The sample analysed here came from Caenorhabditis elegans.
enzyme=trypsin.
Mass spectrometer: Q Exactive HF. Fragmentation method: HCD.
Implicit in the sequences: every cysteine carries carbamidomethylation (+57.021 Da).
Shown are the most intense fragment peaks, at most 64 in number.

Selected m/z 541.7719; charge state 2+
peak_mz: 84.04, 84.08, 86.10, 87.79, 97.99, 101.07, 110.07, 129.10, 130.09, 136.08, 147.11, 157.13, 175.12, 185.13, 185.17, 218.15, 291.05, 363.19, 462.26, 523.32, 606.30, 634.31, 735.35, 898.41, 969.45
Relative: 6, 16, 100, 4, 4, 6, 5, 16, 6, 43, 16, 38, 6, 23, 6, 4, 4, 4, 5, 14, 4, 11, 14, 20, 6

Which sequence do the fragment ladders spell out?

The 2+ precursor ion, m/z 541.7719, has neutral mass 1081.529 Da.

From a start of water plus a proton (19.018), the y ions read from the C-terminal end:
y1 147.11: +128.09 = K
y3 363.19: +216.08 = a gap that may be D + T, or E + S (this step gives no order)
y4 462.26: +99.07 = V
y6 634.31: +172.05 = a gap that may be D + G (this step gives no order)
y7 735.35: +101.04 = T
y8 898.41: +163.06 = Y
y9 969.45: +71.04 = A
MH+ minus the last y ion: 113.09 = L/I

What the steps support is LAYT<gap 172.05>V<gap 216.08>K; they leave the rest open. I and L are not distinguished.

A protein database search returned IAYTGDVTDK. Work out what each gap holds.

The gap of 172.05 is GD, calculated 172.048.
The gap of 216.08 is TD, calculated 216.075.
Whole peptide: calculated 1081.529 Da, measured 1081.529.

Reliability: 99%
Peak labels: 86.10 imm L/I | 136.08 imm Y | 157.13 a(2) | 185.13 b(2) | 898.41 y(8) | 84.08 imm K-NH3 | 129.10 y(1)-H2O | 147.11 y(1) | 735.35 y(7) | 634.31 y(6) | 130.09 y(1)-NH3 | 969.45 y(9) | 462.26 y(4) | 363.19 y(3)